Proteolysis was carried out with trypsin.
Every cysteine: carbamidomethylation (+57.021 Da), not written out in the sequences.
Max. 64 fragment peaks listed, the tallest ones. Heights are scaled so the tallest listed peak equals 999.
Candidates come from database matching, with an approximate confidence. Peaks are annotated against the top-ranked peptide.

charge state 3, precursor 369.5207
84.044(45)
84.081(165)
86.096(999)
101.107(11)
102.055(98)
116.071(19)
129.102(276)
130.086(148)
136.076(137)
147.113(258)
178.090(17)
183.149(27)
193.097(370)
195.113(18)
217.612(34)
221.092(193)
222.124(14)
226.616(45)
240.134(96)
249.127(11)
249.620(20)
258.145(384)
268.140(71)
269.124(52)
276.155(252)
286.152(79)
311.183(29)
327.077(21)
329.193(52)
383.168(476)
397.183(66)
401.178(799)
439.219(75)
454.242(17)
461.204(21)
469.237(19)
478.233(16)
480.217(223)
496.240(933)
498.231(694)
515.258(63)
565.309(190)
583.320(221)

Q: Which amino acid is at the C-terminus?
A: K, that is, lysine.

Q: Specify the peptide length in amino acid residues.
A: Residues: 9.

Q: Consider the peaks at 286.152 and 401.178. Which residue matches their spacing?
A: The residue mass of aspartate (D) is 115.027, which matches the gap of 115.026.

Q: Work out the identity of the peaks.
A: y1+ +K (147.113) | y2+ +E (276.155) | y3+ +Y (439.219) | y4+ +G (496.240) | b2+ +ER (286.152) | b3+ +D (401.178) | b4+ +P (498.231) | b4++ (249.620) | y1-H2O+ (129.102) | y1-NH3+ (130.086) | y2-H2O+ (258.145) | y4-H2O+ (478.233) | b2-H2O+ (268.140) | b2-NH3+ (269.124) | b3-H2O+ (383.168) | b4-H2O+ (480.217) | a1+ (102.055) | internal GY-CO (193.097) | internal GY (221.092) | imm(E-H2O) (84.044) | imm(K-NH3) (84.081) | imm(L/I) (86.096) | imm(K) (101.107) | imm(Y) (136.076)

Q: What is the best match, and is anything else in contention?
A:
  ERDPIGYEK - 0.99

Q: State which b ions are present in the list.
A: b2, b3 and b4.

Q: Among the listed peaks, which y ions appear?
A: y1, y2, y3 and y4.

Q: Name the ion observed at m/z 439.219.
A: Ion: y3+. m/z: 439.219. Corresponds to the last 3 residues (YEK), charge 1+.

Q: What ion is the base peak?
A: m/z 86.096 corresponds to imm(L/I), i.e. the immonium ion of leucine or isoleucine.